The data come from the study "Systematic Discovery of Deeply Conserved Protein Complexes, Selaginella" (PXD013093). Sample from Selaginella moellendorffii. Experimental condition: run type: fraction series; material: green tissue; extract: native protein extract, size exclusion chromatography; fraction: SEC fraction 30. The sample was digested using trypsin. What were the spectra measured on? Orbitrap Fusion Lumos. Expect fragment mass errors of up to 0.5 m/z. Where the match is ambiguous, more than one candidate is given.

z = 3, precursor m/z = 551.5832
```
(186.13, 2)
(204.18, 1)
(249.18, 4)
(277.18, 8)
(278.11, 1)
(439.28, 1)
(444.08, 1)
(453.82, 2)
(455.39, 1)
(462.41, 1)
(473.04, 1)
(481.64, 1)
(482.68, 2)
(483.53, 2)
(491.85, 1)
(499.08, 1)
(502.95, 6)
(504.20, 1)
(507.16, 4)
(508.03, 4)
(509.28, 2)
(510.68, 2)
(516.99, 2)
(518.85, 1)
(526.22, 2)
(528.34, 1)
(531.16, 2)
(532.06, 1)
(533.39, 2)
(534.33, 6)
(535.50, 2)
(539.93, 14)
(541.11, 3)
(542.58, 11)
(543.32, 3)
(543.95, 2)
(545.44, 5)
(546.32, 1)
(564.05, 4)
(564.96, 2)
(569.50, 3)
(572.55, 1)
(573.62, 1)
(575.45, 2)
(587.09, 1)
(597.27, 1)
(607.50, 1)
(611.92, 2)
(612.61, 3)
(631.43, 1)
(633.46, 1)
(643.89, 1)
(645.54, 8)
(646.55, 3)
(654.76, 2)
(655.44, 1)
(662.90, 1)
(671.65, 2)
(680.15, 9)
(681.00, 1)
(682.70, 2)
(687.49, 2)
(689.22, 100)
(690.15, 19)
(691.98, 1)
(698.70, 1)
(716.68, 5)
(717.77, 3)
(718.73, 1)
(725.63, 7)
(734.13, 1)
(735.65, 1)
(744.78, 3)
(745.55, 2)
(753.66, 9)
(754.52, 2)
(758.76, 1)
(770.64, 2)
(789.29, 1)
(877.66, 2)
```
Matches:
- FESYLGWHEQGDGK (99%)
Calculated monoisotopic mass: 1651.7267 Da
Peak identities:
y9++	507.16
y10++	564.05
y11++	645.54
y12++	689.22
b2	277.18
b4-H2O	509.28
a2	249.18
y13++ or b13++	753.66